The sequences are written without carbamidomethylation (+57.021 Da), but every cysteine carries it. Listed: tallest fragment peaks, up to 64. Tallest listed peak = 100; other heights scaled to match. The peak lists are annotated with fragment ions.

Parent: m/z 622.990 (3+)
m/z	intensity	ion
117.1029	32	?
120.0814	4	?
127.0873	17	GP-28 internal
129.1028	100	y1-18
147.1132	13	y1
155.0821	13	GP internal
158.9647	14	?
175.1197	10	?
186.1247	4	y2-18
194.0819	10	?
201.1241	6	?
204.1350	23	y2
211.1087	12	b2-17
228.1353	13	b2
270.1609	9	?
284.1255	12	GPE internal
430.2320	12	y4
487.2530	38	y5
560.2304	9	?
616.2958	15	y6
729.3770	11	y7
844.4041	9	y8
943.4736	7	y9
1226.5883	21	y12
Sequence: VQGDLKGPEVDIEGPEGK - 0.99
Elemental formula: C80H131N21O30; Theoretical neutral mass: 1865.9371 Da; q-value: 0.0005; Residues whose order the peaks leave open: V1-Q2, G3-K6, G7-E9, P15-E16

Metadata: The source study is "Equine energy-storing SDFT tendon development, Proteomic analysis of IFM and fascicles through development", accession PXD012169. The biological material was derived from Equus caballus. Recorded for this sample: material: superficial digital flexor tendon interfascicular matrix. The proteins underwent trypsin digestion. Spectra from Q Exactive.